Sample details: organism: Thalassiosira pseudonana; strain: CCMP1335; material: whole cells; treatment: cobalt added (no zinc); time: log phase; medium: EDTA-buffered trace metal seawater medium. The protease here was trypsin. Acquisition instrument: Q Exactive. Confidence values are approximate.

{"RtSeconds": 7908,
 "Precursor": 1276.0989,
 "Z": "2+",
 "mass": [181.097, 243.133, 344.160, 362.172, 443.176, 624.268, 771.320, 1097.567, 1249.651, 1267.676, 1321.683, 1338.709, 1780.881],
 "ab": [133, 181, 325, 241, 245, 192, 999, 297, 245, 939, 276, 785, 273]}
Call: ELLFLDQHTAVAPDTEPTYFDE
Confidence in the match: about even
Neutral mass: 2550.183 Da
What each peak is: 771.320 y6 | 243.133 b2 | 1097.567 b9 | 1267.676 b11 | 1338.709 b12 | 1780.881 b16 | 1249.651 b11-H2O | 1321.683 b12-NH3 | 344.160 int. PTY-H2O | 362.172 int. PTY | 443.176 int. PDTE | 624.268 int. PTYFD